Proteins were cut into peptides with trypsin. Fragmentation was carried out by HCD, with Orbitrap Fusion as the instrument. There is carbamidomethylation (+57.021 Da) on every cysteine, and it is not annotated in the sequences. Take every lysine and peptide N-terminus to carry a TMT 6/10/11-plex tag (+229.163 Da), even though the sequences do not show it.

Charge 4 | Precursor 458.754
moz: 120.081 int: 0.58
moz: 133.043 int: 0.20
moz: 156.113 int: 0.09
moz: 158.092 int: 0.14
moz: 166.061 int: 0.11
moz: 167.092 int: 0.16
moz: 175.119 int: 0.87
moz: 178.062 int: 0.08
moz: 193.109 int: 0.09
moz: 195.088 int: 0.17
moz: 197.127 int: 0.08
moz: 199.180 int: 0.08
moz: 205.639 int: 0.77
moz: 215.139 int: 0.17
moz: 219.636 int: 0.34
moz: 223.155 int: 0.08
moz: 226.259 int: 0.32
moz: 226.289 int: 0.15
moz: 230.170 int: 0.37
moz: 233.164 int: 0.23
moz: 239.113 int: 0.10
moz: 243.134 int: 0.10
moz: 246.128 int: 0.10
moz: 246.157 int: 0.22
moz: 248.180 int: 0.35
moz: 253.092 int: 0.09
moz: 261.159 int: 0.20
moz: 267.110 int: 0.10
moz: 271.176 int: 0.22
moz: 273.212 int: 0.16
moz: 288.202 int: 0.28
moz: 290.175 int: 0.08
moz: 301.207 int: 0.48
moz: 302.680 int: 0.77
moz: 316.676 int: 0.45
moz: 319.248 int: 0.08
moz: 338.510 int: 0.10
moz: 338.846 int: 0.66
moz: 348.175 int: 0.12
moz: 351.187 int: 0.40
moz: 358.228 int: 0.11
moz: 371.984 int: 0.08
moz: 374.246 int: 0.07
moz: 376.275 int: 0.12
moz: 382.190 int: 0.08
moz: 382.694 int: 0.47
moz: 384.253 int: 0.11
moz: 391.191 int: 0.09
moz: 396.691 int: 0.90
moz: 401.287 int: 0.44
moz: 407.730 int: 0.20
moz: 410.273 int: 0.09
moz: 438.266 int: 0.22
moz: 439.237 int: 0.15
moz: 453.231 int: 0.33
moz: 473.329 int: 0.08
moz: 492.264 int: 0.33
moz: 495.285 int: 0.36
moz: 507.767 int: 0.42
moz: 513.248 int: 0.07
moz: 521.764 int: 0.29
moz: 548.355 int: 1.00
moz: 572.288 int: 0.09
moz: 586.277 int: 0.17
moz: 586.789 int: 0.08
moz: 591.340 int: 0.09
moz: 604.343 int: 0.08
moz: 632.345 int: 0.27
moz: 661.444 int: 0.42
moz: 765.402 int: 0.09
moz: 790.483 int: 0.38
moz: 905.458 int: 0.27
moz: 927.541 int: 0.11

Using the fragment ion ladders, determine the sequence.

Precursor at m/z 458.754 and 4+, hence neutral mass 1830.987 Da.

The y-ion series, read from the C-terminus, with a start of 19.018 (water plus a proton):
y1 175.119: +156.101 = R
y2 288.202: +113.083 = L/I
y3 401.287: +113.085 = L/I
y4 548.355: +147.068 = F
y5 661.444: +113.089 = L/I
y6 790.483: +129.039 = E
y7 927.541: +137.058 = H
MH+ exceeds the last y ion by 904.45, corresponding to a stretch of undetermined residues

The b series is read from the N-terminus and starts from a proton (1.007):
b1 301.207: +300.200 = A with the terminal +229.16
b2 438.266: +137.059 = H
b3 495.285: +57.019 = G
b4 632.345: +137.060 = H
b6 905.458: +273.113 = a gap, perhaps C(+57.02) + L/I, or S + W

Sequence with mass gaps: AHGH{273.113}HELFLLR. Mass does not tell L from I, so L stands for either.

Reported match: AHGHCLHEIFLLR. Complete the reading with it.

273.113: C[+57.0215]L, 273.115 by calculation
Peptide mass: 1830.988 Da (calculated).

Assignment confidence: very high, 99%
Explained peaks: 120.081: imm(F), 133.043: imm(C(cam)), 158.092: y1-17, 167.092: int HG-28, 175.119: y1, 195.088: int HG, 215.139: int EI-28, 219.636: b2^2, 230.170: intact tag, 233.164: int IF-28, 239.113: int HE-28, 243.134: int EI, 261.159: int IF, 267.110: int HE, 271.176: y2-17, 273.212: a1, 288.202: y2, 301.207: b1, 316.676: b4^2, 348.175: b7^3, 391.191: b8^3, 396.691: b5^2, 401.287: y3, 410.273: a2, 438.266: b2, 453.231: b6^2, 495.285: b3, 521.764: b7^2, 548.355: y4, 586.277: b8^2, 632.345: b4, 661.444: y5, 790.483: y6, 905.458: b6, 927.541: y7